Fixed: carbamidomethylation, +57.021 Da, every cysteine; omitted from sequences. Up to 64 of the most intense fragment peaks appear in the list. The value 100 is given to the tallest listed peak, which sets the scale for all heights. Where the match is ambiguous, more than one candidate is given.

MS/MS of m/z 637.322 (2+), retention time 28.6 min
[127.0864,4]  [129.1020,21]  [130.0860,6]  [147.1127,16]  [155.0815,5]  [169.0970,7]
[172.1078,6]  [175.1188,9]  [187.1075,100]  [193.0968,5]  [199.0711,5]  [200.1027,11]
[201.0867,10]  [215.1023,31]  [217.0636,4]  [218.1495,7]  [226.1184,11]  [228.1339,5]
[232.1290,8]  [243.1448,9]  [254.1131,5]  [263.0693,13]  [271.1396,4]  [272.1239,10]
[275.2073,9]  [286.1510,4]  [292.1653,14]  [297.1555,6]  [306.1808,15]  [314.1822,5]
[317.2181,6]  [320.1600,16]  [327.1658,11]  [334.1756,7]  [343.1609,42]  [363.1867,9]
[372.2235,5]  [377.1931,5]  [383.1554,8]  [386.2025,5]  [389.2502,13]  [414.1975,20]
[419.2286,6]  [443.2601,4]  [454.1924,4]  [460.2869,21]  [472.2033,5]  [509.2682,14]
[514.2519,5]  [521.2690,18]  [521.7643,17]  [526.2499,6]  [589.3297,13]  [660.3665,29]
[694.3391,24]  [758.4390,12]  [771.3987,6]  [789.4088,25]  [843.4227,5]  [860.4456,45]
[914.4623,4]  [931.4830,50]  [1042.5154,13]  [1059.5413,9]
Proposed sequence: DVQAAEAEANKK (99%)
Share of listed intensity explained: 70%
Protein's organism: Homo sapiens
Observed mass: 1272.629 Da
Order not shown by the fragments: D1-V2
Fragment assignments: 129.1020 y1-H2O, 130.0860 y1-NH3, 147.1127 y1, 172.1078 internal QA-CO, 187.1075 a2, 200.1027 internal QA, 201.0867 internal AE, 215.1023 b2, 228.1339 internal VQ, 243.1448 internal NK, 254.1131 internal AAE-H2O, 271.1396 internal QAA, 272.1239 internal AAE, 275.2073 y2, 314.1822 internal ANK, 343.1609 b3, 372.2235 y3-NH3, 386.2025 y7-H2O 2+, 389.2502 y3, 414.1975 b4, 443.2601 y4-NH3, 460.2869 y4, 521.2690 y10-H2O 2+, 521.7643 y10-NH3 2+, 589.3297 y5, 660.3665 y6, 771.3987 y7-H2O, 789.4088 y7, 843.4227 y8-NH3, 860.4456 y8, 914.4623 y9-NH3, 931.4830 y9, 1042.5154 y10-NH3, 1059.5413 y10

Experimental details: Sample from Homo sapiens. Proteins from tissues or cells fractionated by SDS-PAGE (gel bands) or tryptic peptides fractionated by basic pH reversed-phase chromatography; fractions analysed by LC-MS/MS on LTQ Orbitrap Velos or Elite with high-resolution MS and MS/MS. Experimental condition: clinical group: histologically normal; time: fetal; material: brain; extract: basic reversed-phase peptide fractionation; method: basic reversed-phase fractionation, LTQ Orbitrap Elite; fraction: 20. Fragmentation was carried out by HCD.